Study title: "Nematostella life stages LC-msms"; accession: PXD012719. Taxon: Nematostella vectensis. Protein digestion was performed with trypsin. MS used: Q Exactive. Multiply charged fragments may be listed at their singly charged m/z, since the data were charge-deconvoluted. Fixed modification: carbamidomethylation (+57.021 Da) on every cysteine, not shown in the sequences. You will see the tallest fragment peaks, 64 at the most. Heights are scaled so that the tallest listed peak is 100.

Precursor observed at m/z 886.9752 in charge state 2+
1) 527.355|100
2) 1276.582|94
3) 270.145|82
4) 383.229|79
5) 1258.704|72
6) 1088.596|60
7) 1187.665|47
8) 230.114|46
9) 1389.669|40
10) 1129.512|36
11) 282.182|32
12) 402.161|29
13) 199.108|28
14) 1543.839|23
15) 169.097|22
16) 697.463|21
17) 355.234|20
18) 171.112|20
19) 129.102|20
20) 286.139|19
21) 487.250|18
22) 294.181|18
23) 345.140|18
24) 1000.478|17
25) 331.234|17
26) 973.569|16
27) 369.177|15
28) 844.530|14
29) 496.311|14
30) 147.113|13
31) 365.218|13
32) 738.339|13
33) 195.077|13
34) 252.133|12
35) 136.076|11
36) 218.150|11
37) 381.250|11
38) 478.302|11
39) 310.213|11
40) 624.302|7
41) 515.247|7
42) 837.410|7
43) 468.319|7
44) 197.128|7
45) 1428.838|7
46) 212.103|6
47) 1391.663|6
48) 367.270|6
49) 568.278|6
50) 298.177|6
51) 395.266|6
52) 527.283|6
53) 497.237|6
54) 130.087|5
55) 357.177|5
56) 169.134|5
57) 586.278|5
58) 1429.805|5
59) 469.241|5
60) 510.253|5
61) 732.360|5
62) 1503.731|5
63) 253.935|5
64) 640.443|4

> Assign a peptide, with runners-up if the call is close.
TQDGIAVDEFGLPVLAK, almost certain

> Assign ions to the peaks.
y1-H2O 129.10; y1-NH3 130.09; y1 147.11; internal-PV-CO 169.13; internal-GI 171.11; internal-PV 197.13; b2-H2O 212.10; y2 218.15; b2 230.11; internal-DGI 286.14; internal-LPV 310.21; y3 331.23; b3 345.14; internal-DGIA 357.18; internal-PVLA 381.25; b4 402.16; a5 487.25; b5-H2O 497.24; b5 515.25; y5 527.36; b6-H2O 568.28; b6 586.28; y6 640.44; y7 697.46; y8 844.53; y9 973.57; y10 1088.60; y11 1187.67; y12 1258.70; y15 1543.84

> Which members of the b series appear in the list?
b2, b3, b4, b5 and b6.

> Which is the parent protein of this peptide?
Charged multivesicular body protein 5 (NEMVEDRAFT_v1g233999, A7RHP5), residues 207 to 223.

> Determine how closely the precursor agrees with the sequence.
The computed m/z is 886.9751; the error is therefore +0.1 ppm.